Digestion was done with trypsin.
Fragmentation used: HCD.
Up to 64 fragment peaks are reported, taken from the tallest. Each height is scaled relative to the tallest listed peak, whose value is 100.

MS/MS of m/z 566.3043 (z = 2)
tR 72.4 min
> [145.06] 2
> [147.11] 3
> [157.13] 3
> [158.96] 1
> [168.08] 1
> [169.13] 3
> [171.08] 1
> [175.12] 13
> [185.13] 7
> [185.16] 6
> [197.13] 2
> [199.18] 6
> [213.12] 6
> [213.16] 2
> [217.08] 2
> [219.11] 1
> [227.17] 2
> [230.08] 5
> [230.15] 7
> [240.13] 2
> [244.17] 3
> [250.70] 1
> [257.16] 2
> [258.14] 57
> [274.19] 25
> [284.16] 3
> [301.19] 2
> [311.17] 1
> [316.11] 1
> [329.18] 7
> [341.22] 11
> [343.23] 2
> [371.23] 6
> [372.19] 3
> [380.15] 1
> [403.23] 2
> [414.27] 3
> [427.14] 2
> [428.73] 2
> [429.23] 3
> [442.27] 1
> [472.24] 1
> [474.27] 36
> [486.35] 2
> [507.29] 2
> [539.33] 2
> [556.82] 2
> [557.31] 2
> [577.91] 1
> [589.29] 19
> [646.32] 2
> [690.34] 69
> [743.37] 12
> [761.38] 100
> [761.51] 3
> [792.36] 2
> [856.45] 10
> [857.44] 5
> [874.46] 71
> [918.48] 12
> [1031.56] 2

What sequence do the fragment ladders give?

The neutral mass calculated from the precursor m/z 566.3043 and charge 2+ is 1130.594 Da.

y series from the C-terminal end, starting value H2O + H+ (19.018):
y1 175.12: +156.10 = R
y2 274.19: +99.07 = V
y3 403.23: +129.04 = E
y4 474.27: +71.04 = A
y5 589.29: +115.02 = D
y6 690.34: +101.05 = T
y7 761.38: +71.04 = A
y8 874.46: +113.08 = L/I
Step from the last y ion to MH+: 257.14 = a gap (could be E + K, or R + T, in either order)

b series, reading in from the N-terminus, initial value a proton (1.007):
b2 145.06: +144.05 = a gap (could be G + S, in either order)
b3 258.14: +113.08 = L/I
b4 371.23: +113.09 = L/I
b5 442.27: +71.04 = A

From these steps alone: <144.05>LLATDAEVR. L = Leu or Ile.

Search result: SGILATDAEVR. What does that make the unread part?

144.05: SG, 144.053 by calculation
Peptide mass: 1130.593 Da (calculated).

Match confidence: 99%
Peaks accounted for:
| m/z | ion |
|---|---|
| 175.12 | y1+ |
| 274.19 | y2+ |
| 403.23 | y3+ |
| 474.27 | y4+ |
| 589.29 | y5+ |
| 690.34 | y6+ |
| 761.38 | y7+ |
| 874.46 | y8+ |
| 145.06 | b2+ |
| 258.14 | b3+ |
| 371.23 | b4+ |
| 442.27 | b5+ |
| 257.16 | y2-NH3+ |
| 372.19 | y7-H2O++ |
| 856.45 | y8-H2O+ |
| 428.73 | y8-H2O++ |
| 240.13 | b3-H2O+ |
| 230.15 | a3+ |
| 343.23 | a4+ |
| 414.27 | a5+ |
| 157.13 | internal-LA-CO |
| 185.13 | internal-LA |
| 199.18 | internal-IL-CO |
| 217.08 | internal-TD |
| 227.17 | internal-IL |
| 316.11 | internal-DAE |